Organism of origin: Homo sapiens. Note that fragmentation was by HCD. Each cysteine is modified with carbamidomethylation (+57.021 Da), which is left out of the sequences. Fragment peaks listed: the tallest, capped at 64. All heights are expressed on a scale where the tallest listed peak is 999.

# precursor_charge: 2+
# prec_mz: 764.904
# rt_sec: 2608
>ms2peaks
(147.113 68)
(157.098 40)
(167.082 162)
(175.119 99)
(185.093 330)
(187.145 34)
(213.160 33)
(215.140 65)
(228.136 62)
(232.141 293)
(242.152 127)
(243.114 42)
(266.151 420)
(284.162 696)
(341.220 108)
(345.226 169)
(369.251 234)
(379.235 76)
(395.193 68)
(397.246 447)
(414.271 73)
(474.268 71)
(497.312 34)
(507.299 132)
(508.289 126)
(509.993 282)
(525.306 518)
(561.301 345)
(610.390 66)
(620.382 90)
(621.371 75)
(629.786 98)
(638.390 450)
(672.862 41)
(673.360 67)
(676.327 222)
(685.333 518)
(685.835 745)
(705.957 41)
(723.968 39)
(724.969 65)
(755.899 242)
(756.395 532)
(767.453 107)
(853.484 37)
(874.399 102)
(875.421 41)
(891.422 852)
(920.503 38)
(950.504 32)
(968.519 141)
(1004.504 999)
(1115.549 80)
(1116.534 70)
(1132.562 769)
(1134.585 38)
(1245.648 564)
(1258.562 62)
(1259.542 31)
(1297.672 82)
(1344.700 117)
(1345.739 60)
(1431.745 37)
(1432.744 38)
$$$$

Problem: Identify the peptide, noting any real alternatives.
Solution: PSVLQLQSDSELGR
Confidence: 0.99
Lower-ranked matches: none

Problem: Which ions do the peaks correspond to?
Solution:
175.119,y1
232.141,y2
345.226,y3
474.268,y4
561.301,y5
676.327,y6
891.422,y8
1004.504,y9
1132.562,y10
1245.648,y11
672.862,y12^2
1431.745,y13
185.093,b2
284.162,b3
397.246,b4
525.306,b5
638.390,b6
853.484,b8
1297.672,b12
874.399,y8-NH3
167.082,b2-H2O
266.151,b3-H2O
379.235,b4-H2O
507.299,b5-H2O
620.382,b6-H2O
950.504,b9-H2O
157.098,a2
369.251,a4
497.312,a5
610.390,a6
755.899,p-H2O^2
756.395,p-NH3^2
213.160,internal VL
242.152,internal LQ
341.220,internal VLQ
1432.744,y13 isotope

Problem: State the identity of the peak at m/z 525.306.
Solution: The peak at m/z 525.306 belongs to b5, i.e. the first 5 residues (PSVLQ), charge 1+.

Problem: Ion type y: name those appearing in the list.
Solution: y1, y2, y3, y4, y5, y6, y8, y9, y10, y11, y12 and y13.